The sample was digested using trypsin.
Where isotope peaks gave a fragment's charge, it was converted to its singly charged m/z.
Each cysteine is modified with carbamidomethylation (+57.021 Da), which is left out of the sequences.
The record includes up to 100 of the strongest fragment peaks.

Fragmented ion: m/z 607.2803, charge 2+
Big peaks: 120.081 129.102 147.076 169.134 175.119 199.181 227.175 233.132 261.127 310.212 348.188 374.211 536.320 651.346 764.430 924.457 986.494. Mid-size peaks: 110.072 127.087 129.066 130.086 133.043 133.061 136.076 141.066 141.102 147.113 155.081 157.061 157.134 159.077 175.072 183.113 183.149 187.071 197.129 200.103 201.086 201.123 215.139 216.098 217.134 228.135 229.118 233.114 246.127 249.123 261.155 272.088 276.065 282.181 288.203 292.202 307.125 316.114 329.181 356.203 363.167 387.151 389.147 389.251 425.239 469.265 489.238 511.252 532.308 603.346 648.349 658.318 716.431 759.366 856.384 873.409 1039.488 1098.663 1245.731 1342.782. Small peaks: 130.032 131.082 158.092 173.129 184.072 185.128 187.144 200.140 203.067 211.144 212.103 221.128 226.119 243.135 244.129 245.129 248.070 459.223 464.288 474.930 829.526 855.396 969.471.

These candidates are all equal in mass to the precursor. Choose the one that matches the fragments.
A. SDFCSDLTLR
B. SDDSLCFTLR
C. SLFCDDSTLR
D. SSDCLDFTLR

Answer: D

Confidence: high
Peak annotations: immonium F = 120.081, immonium C(cam) = 133.043, a2 = 147.076, b2-H2O = 157.061, y1-NH3 = 158.092, b2 = 175.072, y1 = 175.119, b3-H2O = 272.088, y2 = 288.203, int. DCL = 389.147, y3 = 389.251, y4 = 536.320, y5 = 651.346, y6 = 764.430, y7 = 924.457, y8 = 1039.488